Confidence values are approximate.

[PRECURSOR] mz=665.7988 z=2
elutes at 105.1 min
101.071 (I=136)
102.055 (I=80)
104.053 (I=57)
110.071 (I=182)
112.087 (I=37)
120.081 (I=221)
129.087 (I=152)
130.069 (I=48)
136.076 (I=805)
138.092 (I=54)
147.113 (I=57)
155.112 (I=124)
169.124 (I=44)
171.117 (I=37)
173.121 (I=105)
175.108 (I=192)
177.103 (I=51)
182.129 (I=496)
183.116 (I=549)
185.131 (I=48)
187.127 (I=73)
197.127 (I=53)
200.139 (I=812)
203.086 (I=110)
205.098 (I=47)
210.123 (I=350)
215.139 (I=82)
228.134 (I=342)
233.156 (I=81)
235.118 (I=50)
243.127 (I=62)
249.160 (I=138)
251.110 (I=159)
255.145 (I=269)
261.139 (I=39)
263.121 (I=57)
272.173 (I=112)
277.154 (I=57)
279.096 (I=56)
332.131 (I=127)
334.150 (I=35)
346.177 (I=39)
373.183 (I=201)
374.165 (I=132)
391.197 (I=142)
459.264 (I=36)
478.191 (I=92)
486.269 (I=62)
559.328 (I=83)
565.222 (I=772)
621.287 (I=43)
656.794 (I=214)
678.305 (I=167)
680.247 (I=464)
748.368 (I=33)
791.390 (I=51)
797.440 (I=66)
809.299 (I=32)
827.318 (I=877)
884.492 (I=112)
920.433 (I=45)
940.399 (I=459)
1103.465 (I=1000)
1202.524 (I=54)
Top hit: QVYLFDSGC(+45.99)PR - 99%
Modifications: methylthio (MMTS) blocking on C9; Theoretical neutral mass: 1329.5846 Da; Error: -1.1 ppm; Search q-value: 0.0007; Source protein: Endonuclease domain containing 1 (K123, A0A8V0XPK6); Protein positions: 279-289; Organism: Gallus gallus; Precursor neutral mass: 1329.583 Da; Stretches of unproven order: G8-C9, P10-R11
Peak annotations: 1103.465 (y9), 827.318 (y7), 200.139 (a2), 136.076 (immonium Y), 565.222 (y5), 680.247 (y6), 940.399 (y8), 210.123 (b2-H2O), 228.134 (b2), 255.145 (y2-NH3), 120.081 (immonium F), 656.794 (p-H2O^2), 373.183 (b3-H2O), 391.197 (b3), 249.160 (internal YL-CO), 101.071 (a1), 272.173 (y2), 478.191 (y4), 486.269 (b4-H2O), 277.154 (internal YL), 1202.524 (y10), 112.087 (immonium R-NH3), 748.368 (b6-H2O), 809.299 (y7-H2O)

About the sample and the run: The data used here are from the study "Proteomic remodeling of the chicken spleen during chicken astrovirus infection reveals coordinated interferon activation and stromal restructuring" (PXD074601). The material is from Gallus gallus. Sample details: strain: specific-pathogen-free White Leghorn; material: spleen; time: 4 days post-infection. Digestion: trypsin. Instrument used: Q Exactive.